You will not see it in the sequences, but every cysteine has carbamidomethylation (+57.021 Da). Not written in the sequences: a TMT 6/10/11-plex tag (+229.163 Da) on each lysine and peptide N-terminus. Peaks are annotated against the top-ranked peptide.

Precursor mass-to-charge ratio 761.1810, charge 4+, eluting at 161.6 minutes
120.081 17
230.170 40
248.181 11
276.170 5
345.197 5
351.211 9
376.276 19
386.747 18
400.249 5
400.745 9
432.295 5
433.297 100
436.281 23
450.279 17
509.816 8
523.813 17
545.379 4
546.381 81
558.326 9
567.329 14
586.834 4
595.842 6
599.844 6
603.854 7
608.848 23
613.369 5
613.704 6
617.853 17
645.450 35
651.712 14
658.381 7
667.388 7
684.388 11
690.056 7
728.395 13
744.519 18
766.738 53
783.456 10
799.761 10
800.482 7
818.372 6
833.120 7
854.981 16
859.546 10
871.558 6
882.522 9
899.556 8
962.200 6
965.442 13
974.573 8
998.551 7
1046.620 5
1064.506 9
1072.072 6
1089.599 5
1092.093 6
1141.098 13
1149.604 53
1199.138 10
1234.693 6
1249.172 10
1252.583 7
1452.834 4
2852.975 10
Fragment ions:
- y1 +K, 376.28
- y2 +G, 433.30
- y3 +I, 546.38
- y4 +V, 645.45
- y5 +V, 744.52
- y6 +D, 859.55
- y7 +D, 974.57
- y8 +D, 1089.60
- y11++ +FKD, 854.98
- y14++ +STV, 998.55
- b1 +D, 345.20
- b4++ +RVT, 351.21
- b5 +V, 800.48
- b5++, 400.75
- b6 +V, 899.56
- b6++, 450.28
- b7 +F, 1046.62
- b7++, 523.81
- b8++ +S, 567.33
- b9 +T, 1234.69
- b9++, 617.85
- b10++ +V, 667.39
- b12+++ +FK, 613.37
- b13+++ +D, 651.71
- b14+++ +D, 690.06
- b15++ +D, 1092.09
- b15+++, 728.40
- b16++ +D, 1149.60
- b16+++, 766.74
- b17++ +V, 1199.14
- b17+++, 799.76
- b4-NH3, 684.39
- b5-NH3, 783.46
- b6-NH3, 882.52
- b8-H2O++, 558.33
- b9-H2O++, 608.85
- b10-H2O++, 658.38
- b16-NH3++, 1141.10
- a6, 871.56
- Imm-F, 120.08
- tag ion, 230.17
- b12+++ M+1, 613.70
Proposed peptides:
1. DRVTVVFSTVFKDDDDVVIGK 99%
Modifications: only the fixed ones; Theoretical neutral mass: 3040.7053 Da; Precursor error: -3.4 ppm; Share of listed intensity explained: 80%; Backbone bonds with an ion: 17 of 20; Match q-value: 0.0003; Organism: Homo sapiens

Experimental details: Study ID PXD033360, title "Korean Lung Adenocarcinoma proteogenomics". The sample originates from Homo sapiens. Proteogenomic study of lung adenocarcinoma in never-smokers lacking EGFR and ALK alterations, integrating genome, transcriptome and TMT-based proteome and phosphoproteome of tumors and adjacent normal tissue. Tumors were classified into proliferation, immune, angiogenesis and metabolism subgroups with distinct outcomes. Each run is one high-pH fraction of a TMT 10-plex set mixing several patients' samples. Digestion was done with trypsin. Instrument and fragmentation method: Q Exactive, HCD.